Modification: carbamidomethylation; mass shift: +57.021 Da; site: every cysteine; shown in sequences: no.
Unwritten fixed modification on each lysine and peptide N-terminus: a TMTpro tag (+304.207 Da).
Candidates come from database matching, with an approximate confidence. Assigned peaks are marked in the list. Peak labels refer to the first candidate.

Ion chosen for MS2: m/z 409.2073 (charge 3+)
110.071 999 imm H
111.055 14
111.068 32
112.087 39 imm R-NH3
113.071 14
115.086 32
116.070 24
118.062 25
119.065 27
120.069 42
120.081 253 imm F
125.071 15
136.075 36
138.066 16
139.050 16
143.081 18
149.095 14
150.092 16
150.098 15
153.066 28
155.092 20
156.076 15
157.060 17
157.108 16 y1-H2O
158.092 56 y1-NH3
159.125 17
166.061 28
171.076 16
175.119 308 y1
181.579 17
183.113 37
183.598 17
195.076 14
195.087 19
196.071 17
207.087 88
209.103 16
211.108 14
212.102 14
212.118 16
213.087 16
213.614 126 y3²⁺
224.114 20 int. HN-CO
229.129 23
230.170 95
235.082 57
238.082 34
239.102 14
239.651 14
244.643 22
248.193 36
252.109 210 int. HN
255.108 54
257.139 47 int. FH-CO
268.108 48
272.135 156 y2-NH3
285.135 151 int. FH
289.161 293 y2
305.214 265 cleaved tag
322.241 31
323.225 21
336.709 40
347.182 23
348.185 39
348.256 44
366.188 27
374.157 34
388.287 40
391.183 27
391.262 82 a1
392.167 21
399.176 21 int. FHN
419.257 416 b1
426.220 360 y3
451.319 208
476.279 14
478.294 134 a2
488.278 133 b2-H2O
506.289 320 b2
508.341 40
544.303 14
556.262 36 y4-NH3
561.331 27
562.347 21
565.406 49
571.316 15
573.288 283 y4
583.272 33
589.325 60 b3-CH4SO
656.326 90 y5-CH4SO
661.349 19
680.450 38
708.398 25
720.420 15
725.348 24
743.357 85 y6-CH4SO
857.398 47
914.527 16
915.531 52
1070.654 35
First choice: NSM(ox)FHNR (prob. 99%)
Chemical formula: C45[13C]7H81N15[15N]2O15S; Calculated monoisotopic mass: 1224.5994 Da; Share of listed intensity explained: 69%; From protein: Protein arginine N-methyltransferase 1 (Prmt1, Q9JIF0); Location: 78-84; Organism: Mus musculus

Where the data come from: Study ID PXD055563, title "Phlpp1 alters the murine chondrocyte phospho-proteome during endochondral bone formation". Species sampled: Mus musculus. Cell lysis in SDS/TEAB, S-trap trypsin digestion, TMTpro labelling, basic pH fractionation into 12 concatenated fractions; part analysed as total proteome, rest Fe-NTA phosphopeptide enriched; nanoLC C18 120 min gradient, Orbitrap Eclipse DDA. Recorded for this sample: material: chondrocytes; extract: total protein (unenriched); fraction: 09. Digest: trypsin.